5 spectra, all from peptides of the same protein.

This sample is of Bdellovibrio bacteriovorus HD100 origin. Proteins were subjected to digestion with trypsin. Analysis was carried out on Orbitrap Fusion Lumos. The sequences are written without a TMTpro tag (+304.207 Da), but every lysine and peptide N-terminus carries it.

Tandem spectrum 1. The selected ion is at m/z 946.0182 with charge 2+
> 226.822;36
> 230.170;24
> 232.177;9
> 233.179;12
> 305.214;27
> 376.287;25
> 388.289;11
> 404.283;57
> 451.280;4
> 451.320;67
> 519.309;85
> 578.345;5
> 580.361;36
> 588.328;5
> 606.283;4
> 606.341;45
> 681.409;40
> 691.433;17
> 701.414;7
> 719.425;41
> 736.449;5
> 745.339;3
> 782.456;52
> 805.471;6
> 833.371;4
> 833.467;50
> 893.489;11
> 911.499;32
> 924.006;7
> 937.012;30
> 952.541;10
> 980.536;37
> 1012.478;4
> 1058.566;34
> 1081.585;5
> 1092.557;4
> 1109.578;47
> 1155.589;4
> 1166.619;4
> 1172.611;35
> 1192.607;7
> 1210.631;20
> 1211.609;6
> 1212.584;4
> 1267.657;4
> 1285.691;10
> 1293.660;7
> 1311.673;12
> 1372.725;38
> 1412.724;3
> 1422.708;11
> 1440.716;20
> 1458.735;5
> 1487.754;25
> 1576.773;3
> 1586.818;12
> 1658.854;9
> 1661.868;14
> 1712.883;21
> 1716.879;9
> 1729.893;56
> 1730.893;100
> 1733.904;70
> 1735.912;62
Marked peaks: 519.309 -> b2, 451.320 -> y1, 404.283 -> b1, 782.456 -> y4, 833.467 -> b5, 1109.578 -> b7, 606.341 -> b3, 719.425 -> b4, 681.409 -> y3, 1372.725 -> y9, 980.536 -> b6, 580.361 -> y2, 1172.611 -> y7, 1058.566 -> y6, 911.499 -> y5, 937.012 -> precursor-H2O^2, 305.214 -> whole tag, 1487.754 -> y10, 376.287 -> a1, 1440.716 -> b10, 1210.631 -> b8, 691.433 -> a4, 1311.673 -> b9, 893.489 -> y5-H2O, 1422.708 -> b10-H2O, 952.541 -> a6, 1285.691 -> y8, 1293.660 -> b9-H2O, 701.414 -> b4-H2O, 1192.607 -> b8-H2O, 805.471 -> a5, 1081.585 -> a7, 578.345 -> a3, 588.328 -> b3-H2O, 1155.589 -> y7-NH3, 1092.557 -> b7-NH3, 1412.724 -> a10
Proposed peptide: VDSLNFETTEK, 99%

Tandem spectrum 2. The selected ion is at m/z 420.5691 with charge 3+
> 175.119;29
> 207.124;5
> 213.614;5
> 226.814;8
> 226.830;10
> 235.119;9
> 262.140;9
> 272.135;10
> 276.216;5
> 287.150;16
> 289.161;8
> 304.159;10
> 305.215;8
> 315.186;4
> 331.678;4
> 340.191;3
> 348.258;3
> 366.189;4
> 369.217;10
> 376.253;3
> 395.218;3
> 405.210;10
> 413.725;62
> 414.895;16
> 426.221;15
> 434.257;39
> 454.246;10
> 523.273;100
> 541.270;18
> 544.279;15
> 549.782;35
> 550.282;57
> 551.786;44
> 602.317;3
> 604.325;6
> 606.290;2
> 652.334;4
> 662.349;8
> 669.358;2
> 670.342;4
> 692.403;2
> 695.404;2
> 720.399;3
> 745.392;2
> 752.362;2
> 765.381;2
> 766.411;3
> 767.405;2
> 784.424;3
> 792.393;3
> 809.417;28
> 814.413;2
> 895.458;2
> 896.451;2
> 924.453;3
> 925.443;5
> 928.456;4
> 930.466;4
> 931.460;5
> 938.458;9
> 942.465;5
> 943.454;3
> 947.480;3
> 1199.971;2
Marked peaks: 523.273 -> y4, 413.725 -> y6^2, 434.257 -> b1, 175.119 -> y1, 809.417 -> y6-NH3, 414.895 -> precursor-NH3^3, 426.221 -> y3, 405.210 -> y6-NH3^2, 369.217 -> b3^2, 272.135 -> y2-NH3, 235.119 -> PH internal, 262.140 -> y4^2, 662.349 -> y5-NH3, 289.161 -> y2, 305.215 -> whole tag, 207.124 -> PH-CO internal, 213.614 -> y3^2, 331.678 -> y5-NH3^2, 340.191 -> y5^2, 720.399 -> b3-NH3
Proposed peptide: EFRPHNR, 99%

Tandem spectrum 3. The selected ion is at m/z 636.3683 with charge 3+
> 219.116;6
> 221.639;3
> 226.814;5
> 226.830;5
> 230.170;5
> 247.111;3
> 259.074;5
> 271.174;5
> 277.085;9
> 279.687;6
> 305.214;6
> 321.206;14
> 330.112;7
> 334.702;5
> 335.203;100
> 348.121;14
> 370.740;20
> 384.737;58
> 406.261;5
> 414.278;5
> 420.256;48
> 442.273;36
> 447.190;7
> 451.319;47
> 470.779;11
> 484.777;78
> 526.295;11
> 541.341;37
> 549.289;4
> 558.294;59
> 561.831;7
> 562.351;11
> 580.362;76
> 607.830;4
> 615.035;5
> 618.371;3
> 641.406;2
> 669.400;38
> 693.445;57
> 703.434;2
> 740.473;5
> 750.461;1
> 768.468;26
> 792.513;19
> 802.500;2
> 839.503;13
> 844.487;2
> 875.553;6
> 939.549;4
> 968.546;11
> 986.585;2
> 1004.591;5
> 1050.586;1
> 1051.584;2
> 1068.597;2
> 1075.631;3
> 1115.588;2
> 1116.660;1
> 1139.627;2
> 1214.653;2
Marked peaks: 335.203 -> b3^2, 484.777 -> b6^2, 580.362 -> y2, 558.294 -> b7^2, 384.737 -> b4^2, 693.445 -> y3, 420.256 -> b5^2, 451.319 -> y1, 669.400 -> b3, 541.341 -> b2, 442.273 -> b1, 768.468 -> b4, 792.513 -> y4, 348.121 -> AEM(ox) internal, 839.503 -> b5, 562.351 -> y2-H2O, 968.546 -> b6, 277.085 -> EM(ox) internal, 330.112 -> AEM(ox)-H2O internal, 447.190 -> VAEM(ox) internal, 219.116 -> M(ox)V-CO internal, 875.553 -> y5-CH4SO, 305.214 -> whole tag, 740.473 -> a4, 615.035 -> precursor-CH4SO^3, 414.278 -> a1, 259.074 -> EM(ox)-H2O internal, 271.174 -> b2^2, 1004.591 -> y6-CH4SO, 549.289 -> b7-H2O^2, 939.549 -> y5, 607.830 -> b8^2, 221.639 -> b1^2, 247.111 -> M(ox)V internal, 1075.631 -> y7-CH4SO, 1115.588 -> b7, 641.406 -> a3, 1068.597 -> y6, 1051.584 -> b7-CH4SO, 1139.627 -> y7, 1214.653 -> b8, 1050.586 -> y6-H2O, 750.461 -> b4-H2O
Proposed peptide: HVQVAEM(ox)VIEK, 99%

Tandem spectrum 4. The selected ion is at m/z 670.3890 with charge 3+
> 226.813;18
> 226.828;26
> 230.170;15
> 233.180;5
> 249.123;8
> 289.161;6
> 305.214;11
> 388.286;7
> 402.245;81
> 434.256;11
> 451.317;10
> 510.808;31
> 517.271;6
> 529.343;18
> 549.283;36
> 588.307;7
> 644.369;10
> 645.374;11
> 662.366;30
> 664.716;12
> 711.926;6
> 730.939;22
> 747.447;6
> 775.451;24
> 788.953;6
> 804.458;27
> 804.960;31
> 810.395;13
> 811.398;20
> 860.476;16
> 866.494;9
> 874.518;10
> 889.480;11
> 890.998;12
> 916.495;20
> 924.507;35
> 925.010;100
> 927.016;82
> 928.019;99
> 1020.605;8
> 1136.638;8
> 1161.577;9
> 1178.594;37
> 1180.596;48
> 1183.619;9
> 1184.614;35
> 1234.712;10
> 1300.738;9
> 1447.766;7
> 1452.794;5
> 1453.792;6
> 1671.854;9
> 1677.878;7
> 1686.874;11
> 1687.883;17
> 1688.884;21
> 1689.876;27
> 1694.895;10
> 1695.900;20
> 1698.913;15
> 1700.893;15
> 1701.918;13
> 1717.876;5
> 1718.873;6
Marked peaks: 402.245 -> y3, 549.283 -> b2, 804.960 -> b9^2 isotope, 510.808 -> y6^2, 662.366 -> b3, 804.458 -> b9^2, 775.451 -> b4, 730.939 -> y10^2, 664.716 -> precursor-NH3^3, 434.256 -> b1, 305.214 -> whole tag, 874.518 -> b5, 1234.712 -> y8, 1020.605 -> y6, 588.307 -> y5, 289.161 -> y2, 517.271 -> y4
Proposed peptide: EDLLVDKADLNR, 99%

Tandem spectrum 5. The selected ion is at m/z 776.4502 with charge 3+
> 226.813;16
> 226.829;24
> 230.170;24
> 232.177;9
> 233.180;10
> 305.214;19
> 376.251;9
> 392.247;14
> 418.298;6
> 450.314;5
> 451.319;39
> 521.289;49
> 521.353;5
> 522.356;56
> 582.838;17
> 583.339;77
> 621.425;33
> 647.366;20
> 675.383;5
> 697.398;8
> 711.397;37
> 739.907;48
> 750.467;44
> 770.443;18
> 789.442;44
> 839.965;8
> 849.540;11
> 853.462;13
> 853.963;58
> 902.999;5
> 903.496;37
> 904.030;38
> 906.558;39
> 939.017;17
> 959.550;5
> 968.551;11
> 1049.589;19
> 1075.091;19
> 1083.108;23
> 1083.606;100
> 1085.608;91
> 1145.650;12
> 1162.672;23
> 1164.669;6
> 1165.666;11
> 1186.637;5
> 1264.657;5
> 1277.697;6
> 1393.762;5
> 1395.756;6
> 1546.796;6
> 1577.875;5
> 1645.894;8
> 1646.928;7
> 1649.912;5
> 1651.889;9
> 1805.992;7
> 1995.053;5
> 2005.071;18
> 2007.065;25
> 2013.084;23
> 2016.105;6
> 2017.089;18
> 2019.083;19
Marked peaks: 583.339 -> b5^2, 853.963 -> b10^2, 522.356 -> y2, 521.289 -> b2, 739.907 -> b8^2, 789.442 -> b9^2, 750.467 -> y4, 906.558 -> y6, 451.319 -> y1, 904.030 -> y11^2, 903.496 -> b11^2, 711.397 -> b7^2, 621.425 -> y3, 1162.672 -> y8, 647.366 -> b6^2, 305.214 -> whole tag, 770.443 -> precursor-H2O^3, 939.017 -> b12^2, 392.247 -> b1, 1145.650 -> y8-NH3, 1165.666 -> b5, 968.551 -> y12^2, 849.540 -> y5, 1805.992 -> b11, 1277.697 -> y9, 1577.875 -> b9, 959.550 -> y12-H2O^2
Proposed peptide: SEPKDQQGVEVAK, 99%

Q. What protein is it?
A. Transcription termination factor Rho (rho, Q6MRL2).

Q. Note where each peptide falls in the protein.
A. SEPKDQQGVEVAK (2-14), EFRPHNR (79-85), VDSLNFETTEK (280-290), HVQVAEMVIEK (400-410), EDLLVDKADLNR (529-540).

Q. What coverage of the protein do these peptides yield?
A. 9% of the protein: 54 of 581 residues.